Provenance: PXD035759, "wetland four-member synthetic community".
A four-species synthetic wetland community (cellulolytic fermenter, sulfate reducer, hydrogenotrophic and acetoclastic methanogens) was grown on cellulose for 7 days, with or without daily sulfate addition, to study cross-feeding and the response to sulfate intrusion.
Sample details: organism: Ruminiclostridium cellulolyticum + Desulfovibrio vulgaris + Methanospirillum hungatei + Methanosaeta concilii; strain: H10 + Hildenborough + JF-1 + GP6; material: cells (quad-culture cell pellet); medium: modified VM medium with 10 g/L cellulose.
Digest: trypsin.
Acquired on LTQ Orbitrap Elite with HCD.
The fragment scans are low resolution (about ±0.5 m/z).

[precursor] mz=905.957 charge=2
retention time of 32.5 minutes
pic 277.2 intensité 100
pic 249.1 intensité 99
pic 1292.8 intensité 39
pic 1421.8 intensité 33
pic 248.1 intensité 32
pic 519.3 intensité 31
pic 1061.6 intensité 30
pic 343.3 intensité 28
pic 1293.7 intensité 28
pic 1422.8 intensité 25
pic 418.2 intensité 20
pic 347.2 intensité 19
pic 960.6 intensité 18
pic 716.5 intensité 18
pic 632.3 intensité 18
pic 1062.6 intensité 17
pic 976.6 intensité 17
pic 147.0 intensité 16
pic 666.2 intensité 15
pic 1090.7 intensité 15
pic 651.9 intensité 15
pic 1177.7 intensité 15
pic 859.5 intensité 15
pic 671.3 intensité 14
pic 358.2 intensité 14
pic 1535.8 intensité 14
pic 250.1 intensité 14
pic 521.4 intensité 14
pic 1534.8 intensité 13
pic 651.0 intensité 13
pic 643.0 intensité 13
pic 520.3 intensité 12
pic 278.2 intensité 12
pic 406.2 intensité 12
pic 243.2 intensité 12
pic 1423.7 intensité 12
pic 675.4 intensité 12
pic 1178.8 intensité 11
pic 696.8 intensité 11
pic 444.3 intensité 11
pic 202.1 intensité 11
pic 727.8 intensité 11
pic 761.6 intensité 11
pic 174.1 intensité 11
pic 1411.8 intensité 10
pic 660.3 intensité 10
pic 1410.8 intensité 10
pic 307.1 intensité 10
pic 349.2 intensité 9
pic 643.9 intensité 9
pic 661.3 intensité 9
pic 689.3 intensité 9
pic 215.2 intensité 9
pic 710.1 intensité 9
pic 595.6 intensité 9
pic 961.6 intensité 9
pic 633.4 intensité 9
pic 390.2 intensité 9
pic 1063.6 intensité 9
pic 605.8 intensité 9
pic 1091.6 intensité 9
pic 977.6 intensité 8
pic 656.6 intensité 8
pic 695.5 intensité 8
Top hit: IYIEDSNSQEITAVTK
Posterior probability: 0.99
Elemental formula: C78H127N19O30; Monoisotopic mass: 1809.8996 Da; Backbone bonds with an ion: 12 of 15; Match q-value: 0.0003; Source protein: Uncharacterized protein (Ccel_0254, B8I561)
Fragment annotation:
- y1, 147.0
- y2, 248.1
- a2, 249.1
- b2, 277.2
- y3, 347.2
- b3, 390.2
- y4, 418.2
- y5 or b4, 519.3
- y6, 632.3
- y6 iso1, 633.4
- y7, 761.6
- y9, 976.6
- y9 iso1, 977.6
- y10, 1090.7
- y10 iso1, 1091.6
- y11, 1177.7
- y11 iso1, 1178.8
- y12, 1292.8
- y12 iso1, 1293.7
- y13, 1421.8
- y13 iso1, 1422.8
- y14, 1534.8